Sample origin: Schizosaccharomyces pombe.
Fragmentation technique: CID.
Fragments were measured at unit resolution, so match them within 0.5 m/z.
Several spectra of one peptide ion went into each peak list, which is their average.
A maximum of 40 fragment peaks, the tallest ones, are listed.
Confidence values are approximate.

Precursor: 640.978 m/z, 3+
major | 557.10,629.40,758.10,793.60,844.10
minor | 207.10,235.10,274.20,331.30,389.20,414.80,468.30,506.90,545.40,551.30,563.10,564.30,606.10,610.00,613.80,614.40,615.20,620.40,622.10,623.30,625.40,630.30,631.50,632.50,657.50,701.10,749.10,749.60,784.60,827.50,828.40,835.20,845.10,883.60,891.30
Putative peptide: SFTANSADDLANVFHGVR
How sure: very strong, 99%
Modifications: none | Monoisotopic mass: 1919.9126 Da | Taxon: Schizosaccharomyces pombe
Ion assignments: y2 274.20; y3 331.30; y4 468.30; y7 828.40; y9^2 506.90; y11^2 622.10; y12^2 657.50; y13^2 701.10; y14^2 758.10; y15^2 793.60; y16^2 844.10; b2 235.10; y16-H2O^2 835.20; y16-H2O^3 557.10; b4-H2O 389.20; a2 207.10